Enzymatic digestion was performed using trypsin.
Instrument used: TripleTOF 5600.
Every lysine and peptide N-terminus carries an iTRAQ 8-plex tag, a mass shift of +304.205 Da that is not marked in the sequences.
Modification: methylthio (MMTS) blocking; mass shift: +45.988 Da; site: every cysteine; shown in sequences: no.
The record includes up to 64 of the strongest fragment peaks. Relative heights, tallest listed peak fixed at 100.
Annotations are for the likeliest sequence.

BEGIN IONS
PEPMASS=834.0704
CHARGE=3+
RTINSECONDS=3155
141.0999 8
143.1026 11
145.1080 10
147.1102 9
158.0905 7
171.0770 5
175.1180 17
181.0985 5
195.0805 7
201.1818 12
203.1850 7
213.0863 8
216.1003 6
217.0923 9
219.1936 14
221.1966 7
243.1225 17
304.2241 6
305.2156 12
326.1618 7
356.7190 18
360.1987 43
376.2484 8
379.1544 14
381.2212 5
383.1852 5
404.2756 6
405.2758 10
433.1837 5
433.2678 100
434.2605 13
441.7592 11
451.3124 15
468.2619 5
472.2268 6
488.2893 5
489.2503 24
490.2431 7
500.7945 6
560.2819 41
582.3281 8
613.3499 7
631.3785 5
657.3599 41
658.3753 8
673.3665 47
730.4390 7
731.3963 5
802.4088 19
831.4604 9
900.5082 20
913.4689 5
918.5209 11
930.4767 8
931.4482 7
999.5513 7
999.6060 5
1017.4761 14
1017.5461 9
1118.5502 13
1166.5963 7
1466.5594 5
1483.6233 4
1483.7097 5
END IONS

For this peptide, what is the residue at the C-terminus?
Arginine, i.e. R.

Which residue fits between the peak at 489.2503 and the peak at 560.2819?
Gap of 71.0316 observed, consistent with residue mass 71.0371 for alanine (A).

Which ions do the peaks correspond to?
175.1180 -> y1+ +R, 360.1987 -> y3+ +GQ, 489.2503 -> y4+ +E, 560.2819 -> y5+ +A, 673.3665 -> y6+ +L, 802.4088 -> y7+ +E, 930.4767 -> y8+ +Q, 1017.4761 -> y9+ +S, 1118.5502 -> y10+ +T, 1483.6233 -> y13+ +CSE, 433.2678 -> b1+ +Q, 631.3785 -> b3+ +PT, 730.4390 -> b4+ +V, 918.5209 -> b6+ +TS, 1166.5963 -> b8+ +VC, 1483.7097 -> b11+ +SET, 158.0905 -> y1-NH3+, 1466.5594 -> y13-NH3+, 613.3499 -> b3-H2O+, 900.5082 -> b6-H2O+, 405.2758 -> a1+, 216.1003 -> int. SQ, 305.2156 -> tag ion

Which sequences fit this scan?
QPTVTSVCSETSQELAEGQR
P(correct): 0.99

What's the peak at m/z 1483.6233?
Peak m/z 1483.6233 -> y13+: the last 13 residues (CSETSQELAEGQR), charge 1+.